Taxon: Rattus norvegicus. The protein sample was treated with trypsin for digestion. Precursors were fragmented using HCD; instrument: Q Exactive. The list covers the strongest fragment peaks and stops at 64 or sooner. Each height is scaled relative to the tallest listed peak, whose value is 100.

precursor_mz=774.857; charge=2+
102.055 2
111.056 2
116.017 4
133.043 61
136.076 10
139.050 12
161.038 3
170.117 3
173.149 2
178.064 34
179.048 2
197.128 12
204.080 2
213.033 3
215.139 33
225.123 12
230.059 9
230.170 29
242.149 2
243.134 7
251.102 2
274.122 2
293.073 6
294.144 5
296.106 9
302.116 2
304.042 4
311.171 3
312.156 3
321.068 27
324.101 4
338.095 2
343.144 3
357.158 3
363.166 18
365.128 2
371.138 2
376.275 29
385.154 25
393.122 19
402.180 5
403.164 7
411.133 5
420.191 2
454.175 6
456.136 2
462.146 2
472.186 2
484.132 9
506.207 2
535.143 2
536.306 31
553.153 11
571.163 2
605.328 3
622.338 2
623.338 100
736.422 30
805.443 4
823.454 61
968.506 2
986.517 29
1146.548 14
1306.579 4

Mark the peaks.
376.275	y1
536.306	y2
623.338	y3
736.422	y4
823.454	y5
986.517	y6
1146.548	y7
1306.579	y8
243.134	b2
403.164	b3
605.328	y3-H2O
805.443	y5-H2O
968.506	y6-H2O
225.123	b2-H2O
385.154	b3-H2O
102.055	a1
215.139	a2
251.102	int(YS)
274.122	int(IC[+57.0215])
293.073	int(C[+57.0215]C[+57.0215]-CO)
296.106	int(C[+57.0215]Y-CO)
321.068	int(C[+57.0215]C[+57.0215])
324.101	int(C[+57.0215]Y)
393.122	int(C[+57.0215]YS-H2O)
411.133	int(C[+57.0215]YS)
484.132	int(C[+57.0215]C[+57.0215]Y)
571.163	int(C[+57.0215]C[+57.0215]YS)
133.043	imm(C(cam))
136.076	imm(Y)
230.170	cleaved tag

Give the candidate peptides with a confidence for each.
EIC[+57.0215]C[+57.0215]YSISC[+57.0215]K[+229.1629] - near certain

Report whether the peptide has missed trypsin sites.
The peptide contains none.

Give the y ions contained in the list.
y1, y2, y3, y4, y5, y6, y7 and y8.

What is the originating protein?
ADP-ribosylation factor-like protein 8B (Arl8b, Q66HA6), residues 156 to 165 (not unique: other genes encoding it, 2).

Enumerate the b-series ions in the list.
b2 and b3.